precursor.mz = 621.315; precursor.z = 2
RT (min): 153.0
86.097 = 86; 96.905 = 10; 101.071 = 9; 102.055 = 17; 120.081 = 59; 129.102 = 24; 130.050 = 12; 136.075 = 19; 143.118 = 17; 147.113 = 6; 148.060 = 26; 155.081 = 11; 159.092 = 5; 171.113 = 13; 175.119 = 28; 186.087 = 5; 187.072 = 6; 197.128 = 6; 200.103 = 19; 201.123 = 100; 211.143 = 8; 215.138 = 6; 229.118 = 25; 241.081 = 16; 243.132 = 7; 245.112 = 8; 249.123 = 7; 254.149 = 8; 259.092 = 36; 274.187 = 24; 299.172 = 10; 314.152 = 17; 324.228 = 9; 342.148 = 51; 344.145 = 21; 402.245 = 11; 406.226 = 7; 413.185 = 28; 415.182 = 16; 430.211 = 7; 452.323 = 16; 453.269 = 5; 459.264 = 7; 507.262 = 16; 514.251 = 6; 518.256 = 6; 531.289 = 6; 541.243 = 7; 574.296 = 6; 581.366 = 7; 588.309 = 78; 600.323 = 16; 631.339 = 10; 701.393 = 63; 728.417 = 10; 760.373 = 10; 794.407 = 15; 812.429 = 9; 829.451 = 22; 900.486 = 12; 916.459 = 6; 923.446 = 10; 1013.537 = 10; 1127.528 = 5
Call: [Gln->pyro-Glu]-QMVAQLGENIR
Posterior probability: 90%
Modifications: cyclisation to pyroglutamate on the N-terminus
Chemical formula: C52H88N16O17S
Bonds covered: 7 of 10
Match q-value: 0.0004
Precursor neutral mass: 1240.615 Da
Assignments: 175.119 = y1+, 402.245 = y3+, 531.289 = y4+, 588.309 = y5+, 701.393 = y6+, 829.451 = y7+, 900.486 = y8+, 342.148 = b3+, 413.185 = b4+, 541.243 = b5+, 812.429 = y7-NH3+, 406.226 = y7-H2O++, 314.152 = a3+, 299.172 = internal VAQ, 430.211 = internal MVAQ, 86.097 = immonium L/I, 101.071 = immonium Q, 102.055 = immonium E

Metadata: Sample organism: Phormidium sp. OSCR. Experimental condition: material: cell pellet; treatment: 13C-bicarbonate (2% 13C); setting: stirred photobioreactor, 16:8 h light:dark. The digest was prepared with trypsin. Spectra were acquired by HCD fragmentation; the instrument was Q Exactive.